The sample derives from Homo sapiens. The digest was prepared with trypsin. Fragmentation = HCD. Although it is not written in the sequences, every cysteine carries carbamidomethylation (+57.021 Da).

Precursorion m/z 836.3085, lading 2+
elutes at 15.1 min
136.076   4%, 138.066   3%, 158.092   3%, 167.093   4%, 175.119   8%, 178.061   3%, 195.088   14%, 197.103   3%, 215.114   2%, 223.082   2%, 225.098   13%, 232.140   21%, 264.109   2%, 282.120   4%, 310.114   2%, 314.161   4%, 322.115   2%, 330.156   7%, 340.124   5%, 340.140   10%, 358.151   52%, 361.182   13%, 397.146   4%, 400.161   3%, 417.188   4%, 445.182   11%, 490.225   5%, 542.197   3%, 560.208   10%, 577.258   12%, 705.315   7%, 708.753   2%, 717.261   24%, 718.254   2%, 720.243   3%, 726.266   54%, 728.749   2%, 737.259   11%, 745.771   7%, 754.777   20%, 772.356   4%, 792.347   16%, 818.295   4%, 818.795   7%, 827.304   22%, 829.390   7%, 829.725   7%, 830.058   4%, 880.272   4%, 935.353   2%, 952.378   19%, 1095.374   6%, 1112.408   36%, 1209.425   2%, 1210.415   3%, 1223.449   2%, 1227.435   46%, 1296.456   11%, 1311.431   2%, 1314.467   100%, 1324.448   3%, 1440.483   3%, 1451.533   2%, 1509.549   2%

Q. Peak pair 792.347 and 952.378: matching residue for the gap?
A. The separation is 160.031, consistent with cysteine (C) with carbamidomethylation at residue mass 160.031.

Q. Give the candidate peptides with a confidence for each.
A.
1. YGHSDCCSQSEEGR | 99%

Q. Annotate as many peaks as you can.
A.
175.12: y1
232.14: y2
361.18: y3
490.23: y4
577.26: y5
705.32: y6
792.35: y7
952.38: y8
1112.41: y9
1227.44: y10
1314.47: y11
1451.53: y12
726.27: y12++
754.78: y13++
358.15: b3
445.18: b4
560.21: b5
720.24: b6
880.27: b7
1311.43: b11
1440.48: b12
158.09: y1-NH3
215.11: y2-NH3
935.35: y8-NH3
1209.43: y10-H2O
1210.42: y10-NH3
1296.46: y11-H2O
717.26: y12-H2O++
745.77: y13-H2O++
340.14: b3-H2O
542.20: b5-H2O
330.16: a3
417.19: a4
827.30: p-H2O++
167.09: internal GH-CO
195.09: internal GH
197.10: internal HS-CO
225.10: internal HS
264.11: internal GHS-H2O
282.12: internal GHS
322.12: internal HSD-H2O
340.12: internal HSD
397.15: internal GHSD
136.08: imm Y

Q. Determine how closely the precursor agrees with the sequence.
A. Theoretical m/z 836.3097; mass error -1.5 ppm.